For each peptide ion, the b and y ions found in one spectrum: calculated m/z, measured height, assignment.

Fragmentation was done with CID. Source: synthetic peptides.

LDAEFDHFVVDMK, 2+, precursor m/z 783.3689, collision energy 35
278.153 21 y(2)
300.155 2 b(3)
393.180 11 y(3)
429.198 3 b(4)
438.226 2 y(7)++
488.214 2 b(8)++
492.249 9 y(4)
495.739 3 y(8)++
537.748 2 b(9)++
569.273 8 y(9)++
576.266 2 b(5)
587.282 1 b(10)++
591.317 10 y(5)
633.795 5 y(10)++
644.796 3 b(11)++
669.313 100 y(11)++
691.293 6 b(6)
710.316 5 b(12)++
726.827 18 y(12)++
738.385 18 y(6)
828.352 9 b(7)
875.444 15 y(7)
975.421 10 b(8)
990.471 17 y(8)
1074.489 13 b(9)
1137.540 15 y(9)
1173.557 16 b(10)
1266.582 2 y(10)
1288.584 66 b(11)
1337.620 3 y(11)
1419.625 10 b(12)

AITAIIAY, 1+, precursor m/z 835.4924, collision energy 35
286.176 3 b(3)
357.213 13 b(4)
470.297 50 b(5)
479.286 1 y(4)
583.381 58 b(6)
651.371 3 y(6)
654.419 100 b(7)

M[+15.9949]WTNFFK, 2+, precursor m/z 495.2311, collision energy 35
147.113 2 y(1)
294.181 11 y(2)
334.122 32 b(2)
421.713 9 y(6)++
435.170 6 b(3)
441.250 6 y(3)
555.293 17 y(4)
656.340 100 y(5)
696.281 8 b(5)
842.420 9 y(6)
843.349 9 b(6)

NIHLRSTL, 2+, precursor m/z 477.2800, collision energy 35
228.134 4 b(2)
233.150 2 y(2)
317.693 1 b(5)++
361.209 1 b(6)++
363.716 100 y(6)++
365.193 10 b(3)
411.733 13 b(7)++
420.259 9 y(7)++
589.367 24 y(5)
634.378 2 b(5)
721.410 2 b(6)
726.426 41 y(6)
822.458 1 b(7)

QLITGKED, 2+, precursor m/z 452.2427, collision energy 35
242.150 20 b(2)
263.087 7 y(2)
331.671 20 y(6)++
355.234 13 b(3)
391.182 13 y(3)
549.251 100 y(5)
662.336 27 y(6)

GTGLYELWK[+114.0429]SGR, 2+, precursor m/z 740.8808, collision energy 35
232.140 8 y(2)
319.172 54 y(3)
329.182 7 b(4)
430.741 5 y(6)++
492.245 9 b(5)
495.262 4 y(7)++
561.310 100 y(4)
576.793 21 y(8)++
581.798 2 b(9)++
621.288 11 b(6)
625.314 12 b(10)++
633.336 15 y(9)++
653.825 4 b(11)++
661.846 31 y(10)++
712.370 32 y(11)++
734.372 2 b(7)
747.390 99 y(5)
860.474 71 y(6)
920.451 23 b(8)
989.516 74 y(7)
1152.580 59 y(8)
1162.589 41 b(9)
1249.621 13 b(10)
1265.664 1 y(9)
1306.643 7 b(11)